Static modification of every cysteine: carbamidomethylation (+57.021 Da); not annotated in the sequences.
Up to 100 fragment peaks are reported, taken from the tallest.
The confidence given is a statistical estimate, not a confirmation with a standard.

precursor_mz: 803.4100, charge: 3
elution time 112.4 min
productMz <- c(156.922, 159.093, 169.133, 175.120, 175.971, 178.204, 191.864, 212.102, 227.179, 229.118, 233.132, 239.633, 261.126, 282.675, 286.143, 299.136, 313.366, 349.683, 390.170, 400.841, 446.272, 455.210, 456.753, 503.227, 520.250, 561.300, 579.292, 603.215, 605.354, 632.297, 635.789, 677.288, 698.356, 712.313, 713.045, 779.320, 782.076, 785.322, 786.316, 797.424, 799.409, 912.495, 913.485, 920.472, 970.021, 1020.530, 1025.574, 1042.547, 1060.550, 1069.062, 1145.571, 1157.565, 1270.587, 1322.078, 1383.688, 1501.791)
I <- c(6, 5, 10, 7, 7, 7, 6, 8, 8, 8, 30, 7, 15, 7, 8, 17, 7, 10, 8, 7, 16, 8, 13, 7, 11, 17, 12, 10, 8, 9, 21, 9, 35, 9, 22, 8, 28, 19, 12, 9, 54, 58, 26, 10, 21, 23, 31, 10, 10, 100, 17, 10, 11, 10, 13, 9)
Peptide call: M[+15.9949]LEEIM[+15.9949]KYEALILTHDASIR
Probability correct: 99%
Formula: C105H174N26O34S2 | Theoretical neutral mass: 2407.2127 Da | Error: -1.9 ppm | Bonds covered: 14 of 19
Fragment assignments: 912.495 = y8 | 799.409 = y7 | 698.356 = y6 | 1025.574 = y9 | 233.132 = a2 | 782.076 = parent-CH4SO+++ | 635.789 = b10++ | 561.300 = y5 | 446.272 = y4 | 261.126 = b2 | 456.753 = y8++ | 1270.587 = b10 | 349.683 = y6++ | 1501.791 = y13 | 632.297 = b5 | 779.320 = b6 | 605.354 = y11++ | 390.170 = b3 | 175.120 = y1

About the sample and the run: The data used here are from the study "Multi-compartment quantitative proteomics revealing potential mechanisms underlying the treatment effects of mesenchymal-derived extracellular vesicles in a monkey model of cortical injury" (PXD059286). Taxonomy: Macaca mulatta. Recorded for this sample: material: depleted plasma; health: cortical injury of primary motor cortex; time: 14 days after injury (before second infusion). The protease here was trypsin. Acquired on Orbitrap Fusion Lumos with HCD.